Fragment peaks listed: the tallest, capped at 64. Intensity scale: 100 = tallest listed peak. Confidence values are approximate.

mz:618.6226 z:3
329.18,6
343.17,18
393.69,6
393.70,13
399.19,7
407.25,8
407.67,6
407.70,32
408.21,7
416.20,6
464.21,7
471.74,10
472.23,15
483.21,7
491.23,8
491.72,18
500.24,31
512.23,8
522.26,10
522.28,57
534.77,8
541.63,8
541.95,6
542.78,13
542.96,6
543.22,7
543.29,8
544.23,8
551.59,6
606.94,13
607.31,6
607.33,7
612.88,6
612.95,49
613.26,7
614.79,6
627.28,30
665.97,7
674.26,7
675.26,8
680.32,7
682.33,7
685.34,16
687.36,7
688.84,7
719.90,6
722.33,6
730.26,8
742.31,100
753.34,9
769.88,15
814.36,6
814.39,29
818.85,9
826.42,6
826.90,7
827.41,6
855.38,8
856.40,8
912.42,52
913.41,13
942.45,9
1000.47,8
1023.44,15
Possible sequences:
#1 LRHDYEQGIDYDMAK [almost certain, 99%]
Molecular formula: C80H120N22O27S | Calculated mass: 1852.8414 Da | Protein match: Ribose 1,5-bisphosphate isomerase (NEF87_003641, A0ABY6HXR0) | Residues: 77-91 | Protein's organism: Candidatus Lokiarchaeum | Precursor neutral mass: 1852.846 Da
Annotated peaks: [(343.17, "b5++"), (407.25, "b3"), (407.70, "b6++"), (464.21, "y4"), (483.21, "y12+++"), (491.23, "b8-H2O++"), (491.72, "b8-NH3++"), (500.24, "b8++"), (512.23, "y9-NH3++"), (522.28, "b4"), (612.95, "prec-NH3+++"), (627.28, "y5"), (685.34, "b5"), (742.31, "y6"), (753.34, "b12++"), (814.39, "b6"), (818.85, "b13++"), (855.38, "y7"), (912.42, "y8"), (942.45, "b7"), (1023.44, "y9-NH3")]

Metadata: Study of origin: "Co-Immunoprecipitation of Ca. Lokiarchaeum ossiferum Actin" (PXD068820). organism=Candidatus Lokiarchaeum ossiferum. The sample: material: formaldehyde-crosslinked cell lysate; treatment: IgG beads (control); extract: immunoprecipitation, on-bead digest. Digested with trypsin. Instrument for these spectra: timsTOF HT.